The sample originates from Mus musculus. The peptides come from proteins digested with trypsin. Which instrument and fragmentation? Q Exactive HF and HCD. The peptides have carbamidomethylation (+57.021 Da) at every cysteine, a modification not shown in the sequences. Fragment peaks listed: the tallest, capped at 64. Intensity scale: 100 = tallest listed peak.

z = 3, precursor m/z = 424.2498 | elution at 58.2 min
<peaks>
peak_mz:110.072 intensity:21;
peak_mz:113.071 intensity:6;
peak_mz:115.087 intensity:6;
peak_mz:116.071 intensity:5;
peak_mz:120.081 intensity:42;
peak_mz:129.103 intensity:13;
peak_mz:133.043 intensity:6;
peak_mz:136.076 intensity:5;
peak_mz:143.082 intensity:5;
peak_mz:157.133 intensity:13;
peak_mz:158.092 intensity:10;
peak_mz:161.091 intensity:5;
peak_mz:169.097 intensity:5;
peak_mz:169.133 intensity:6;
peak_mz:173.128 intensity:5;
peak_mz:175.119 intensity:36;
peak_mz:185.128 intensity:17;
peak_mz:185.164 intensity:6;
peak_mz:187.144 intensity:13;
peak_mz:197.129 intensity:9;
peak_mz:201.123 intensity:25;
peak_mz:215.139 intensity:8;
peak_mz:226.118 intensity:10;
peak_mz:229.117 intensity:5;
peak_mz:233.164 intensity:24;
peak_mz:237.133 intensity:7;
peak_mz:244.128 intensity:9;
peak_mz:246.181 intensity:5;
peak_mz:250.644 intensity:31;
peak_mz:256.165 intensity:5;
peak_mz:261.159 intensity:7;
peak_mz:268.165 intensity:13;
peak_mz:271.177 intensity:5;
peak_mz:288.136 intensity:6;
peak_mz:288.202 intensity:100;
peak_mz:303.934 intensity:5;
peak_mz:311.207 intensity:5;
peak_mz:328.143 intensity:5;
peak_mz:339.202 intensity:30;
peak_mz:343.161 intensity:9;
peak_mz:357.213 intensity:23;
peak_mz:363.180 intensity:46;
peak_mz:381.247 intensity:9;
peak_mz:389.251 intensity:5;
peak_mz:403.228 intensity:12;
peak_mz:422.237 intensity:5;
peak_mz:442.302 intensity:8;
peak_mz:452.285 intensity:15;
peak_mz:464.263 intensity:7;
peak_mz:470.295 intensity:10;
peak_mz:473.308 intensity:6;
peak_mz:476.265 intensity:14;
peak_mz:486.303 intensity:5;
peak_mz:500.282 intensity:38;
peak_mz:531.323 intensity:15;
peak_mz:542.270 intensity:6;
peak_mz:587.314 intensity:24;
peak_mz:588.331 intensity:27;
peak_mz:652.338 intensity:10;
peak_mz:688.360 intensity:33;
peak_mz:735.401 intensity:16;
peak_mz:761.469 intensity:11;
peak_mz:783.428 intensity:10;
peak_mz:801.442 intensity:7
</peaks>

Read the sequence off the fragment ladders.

The 3+ precursor ion, m/z 424.2498, has neutral mass 1269.728 Da.

y ions: C-terminus first, starting mass water plus a proton (19.018):
y1 175.119: +156.101 = R
y2 288.202: +113.083 = L/I
y3 403.228: +115.026 = D
y4 500.282: +97.054 = P
y5 587.314: +87.032 = S
y6 688.360: +101.046 = T
y7 801.442: +113.082 = L/I
MH+ minus the last y ion: 469.29 = an unread stretch

b series, read from the N-terminus, beginning at a proton (1.007):
b2 185.128: +184.121 = tentatively A + L/I, order unknown
b3 256.165: +71.037 = A
b4 357.213: +101.048 = T
b5 470.295: +113.082 = L/I

Reading, N- to C-terminus: <gap 184.121>ATLLTSPDLR (unresolved stretches are given as masses). L stands for leucine or isoleucine, which have the same mass.

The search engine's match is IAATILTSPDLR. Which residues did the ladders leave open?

- IA: calculated 184.121, observed 184.121
Total: 1269.729 Da calculated, 1269.728 Da from the precursor.

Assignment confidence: 99%
Annotation: y1 at 175.119 | y2 at 288.202 | y3 at 403.228 | y4 at 500.282 | y4^2 at 250.644 | y5 at 587.314 | y6 at 688.360 | y7 at 801.442 | b2 at 185.128 | b3 at 256.165 | b4 at 357.213 | b5 at 470.295 | y1-NH3 at 158.092 | y2-NH3 at 271.177 | y7-H2O at 783.428 | b4-H2O at 339.202 | b5-H2O at 452.285 | a2 at 157.133 | a5 at 442.302 | internal AA-CO at 115.087 | internal AA at 143.082 | internal TI-CO at 187.144 | internal TI-H2O at 197.129 | internal DL-CO at 201.123 | internal TI at 215.139 | internal AAT-H2O at 226.118 | internal DL at 229.117 | internal AAT at 244.128